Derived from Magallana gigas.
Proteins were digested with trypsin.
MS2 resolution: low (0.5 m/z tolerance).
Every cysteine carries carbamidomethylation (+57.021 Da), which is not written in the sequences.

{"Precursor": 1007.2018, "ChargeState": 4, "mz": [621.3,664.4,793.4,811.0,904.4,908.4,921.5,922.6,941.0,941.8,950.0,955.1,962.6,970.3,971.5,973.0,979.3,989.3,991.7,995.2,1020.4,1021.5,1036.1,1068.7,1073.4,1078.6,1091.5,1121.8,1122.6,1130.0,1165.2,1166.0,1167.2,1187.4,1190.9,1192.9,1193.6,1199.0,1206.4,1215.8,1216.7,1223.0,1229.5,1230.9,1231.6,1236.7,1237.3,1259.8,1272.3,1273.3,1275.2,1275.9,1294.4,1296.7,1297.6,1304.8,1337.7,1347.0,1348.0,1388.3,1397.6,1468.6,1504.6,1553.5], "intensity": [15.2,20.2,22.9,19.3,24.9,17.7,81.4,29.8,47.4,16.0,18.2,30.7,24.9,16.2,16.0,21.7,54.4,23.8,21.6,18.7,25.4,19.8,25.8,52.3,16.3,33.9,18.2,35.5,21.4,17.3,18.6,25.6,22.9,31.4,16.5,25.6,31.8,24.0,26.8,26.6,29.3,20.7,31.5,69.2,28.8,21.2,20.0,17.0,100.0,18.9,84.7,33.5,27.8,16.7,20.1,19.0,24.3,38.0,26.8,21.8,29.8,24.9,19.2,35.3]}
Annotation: 664.4 y6 | 793.4 y7 +E | 921.5 y8 +Q | 1020.4 y9 +V | 1091.5 y10 +A | 1206.4 y11 +D | 1187.4 b11 | 962.6 b17++ | 1068.7 b19++ +PD | 1347.0 b25++ | 941.0 b26+++ +Q | 1468.6 b27++ +D | 979.3 b27+++ | 1553.5 b29++ +AV | 1036.1 b29+++ | 1078.6 b30+++ +Q | 1121.8 b31+++ +E | 1275.2 b35+++ | 904.4 y8-NH3 | 1073.4 y10-H2O | 1337.7 b25-H2O++ | 922.6 y8 13C | 1021.5 y9 13C
Putative IDs:
1. VIEADDEDGGWVDTHHFPDPGTTSLQDAVQEMTLDGK: 0.99
Elemental formula: C172H257N45O65S; Calculated monoisotopic mass: 4024.7909 Da; Bonds covered: 11 of 36; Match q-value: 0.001; Observed mass: 4024.778 Da